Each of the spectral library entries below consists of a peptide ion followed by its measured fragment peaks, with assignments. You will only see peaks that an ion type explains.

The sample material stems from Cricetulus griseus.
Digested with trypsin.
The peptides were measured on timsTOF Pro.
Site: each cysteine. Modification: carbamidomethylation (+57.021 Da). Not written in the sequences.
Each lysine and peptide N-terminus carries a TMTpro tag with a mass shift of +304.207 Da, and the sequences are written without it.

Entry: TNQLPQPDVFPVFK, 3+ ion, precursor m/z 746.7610
120.081 [28] [imm(F)];
438.197 [10] [internal-PQPD];
451.318 [22] [y1];
520.300 [7] [b2];
598.388 [46] [y2];
620.372 [9] [a3];
648.360 [57] [b3];
697.454 [13] [y3];
733.449 [9] [a4];
761.447 [86] [b4];
794.508 [100] [y4];
941.580 [15] [y5];
986.560 [27] [b6]
Confidence: 0.99

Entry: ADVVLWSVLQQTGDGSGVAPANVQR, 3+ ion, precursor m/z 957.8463
159.093 [100] [imm(W)];
175.121 [25] [y1];
590.343 [13] [b3];
684.373 [84] [y6];
689.412 [70] [b4];
755.414 [62] [y7];
802.496 [92] [b5];
854.468 [5] [y8];
911.506 [25] [y9];
988.576 [36] [b6];
1055.566 [19] [y11];
1057.581 [42] [b7-18];
1075.597 [27] [b7];
1156.660 [41] [b8-18];
1227.597 [16] [y13];
1287.785 [18] [b9]
Confidence: 0.99

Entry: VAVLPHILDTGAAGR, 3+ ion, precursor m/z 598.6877
110.072 [100] [imm(H)];
215.114 [4] [y2-17];
257.126 [9] [internal-GAAG];
376.288 [5] [a1];
404.283 [12] [b1];
457.306 [3] [b2-18];
461.293 [4] [b6^2];
475.319 [37] [b2];
532.283 [26] [y6];
546.392 [6] [a3];
574.386 [61] [b3];
647.309 [18] [y7];
687.471 [52] [b4];
760.393 [40] [y8];
873.479 [27] [y9];
1010.538 [11] [y10];
1107.586 [11] [y11]
Confidence: 0.99

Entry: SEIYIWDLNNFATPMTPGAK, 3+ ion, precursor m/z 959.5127
136.076 [40] [imm(Y)];
159.093 [54] [imm(W)];
415.196 [4] [internal-IWD];
451.318 [7] [y1];
521.286 [4] [b2];
634.370 [15] [b3];
662.859 [14] [y10^2];
676.429 [95] [y4];
776.901 [24] [y12^2];
777.464 [33] [y5];
797.439 [28] [b4];
908.508 [5] [y6];
910.520 [67] [b5];
953.521 [4] [parent-18^3];
1005.573 [100] [y7];
1096.601 [19] [b6];
1106.626 [13] [y8];
1211.622 [23] [b7];
1324.723 [6] [b8];
1699.893 [55] [b11];
1753.875 [5] [b12-17];
1854.926 [12] [b13-17]
Confidence: 0.99

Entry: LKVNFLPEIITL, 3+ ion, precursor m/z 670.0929
120.081 [26] [imm(F)];
418.299 [5] [b1];
425.807 [3] [b2^2];
475.343 [4] [b3^2];
653.920 [4] [b6-17^2];
710.963 [5] [b7^2];
1063.716 [37] [b4];
1210.776 [91] [b5];
1323.858 [100] [b6];
1521.970 [16] [a8];
1549.956 [56] [b8]
Confidence: 0.99

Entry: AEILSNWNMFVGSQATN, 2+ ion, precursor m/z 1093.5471
120.082 [30] [imm(F)];
155.082 [12] [internal-AT-18];
159.093 [100] [imm(W)];
173.094 [16] [internal-AT];
234.109 [8] [y2];
287.134 [9] [y3-18];
344.158 [6] [internal-GSQA];
505.292 [11] [b2];
559.248 [13] [y6-18];
577.259 [20] [y6];
618.379 [13] [b3];
676.322 [36] [y7];
731.463 [30] [b4];
818.495 [7] [b5];
823.394 [15] [y8];
914.528 [7] [b6-18];
932.538 [21] [b6];
1118.619 [24] [b7];
1215.631 [14] [b8-17];
1232.649 [49] [b8];
1335.704 [7] [a9];
1363.704 [95] [b9];
1482.780 [8] [a10];
1493.737 [10] [b10-17];
1510.759 [45] [b10];
1609.850 [30] [b11];
1666.855 [7] [b12];
1934.958 [12] [b15-18];
1952.991 [91] [b15];
2054.015 [6] [b16]
Confidence: 0.99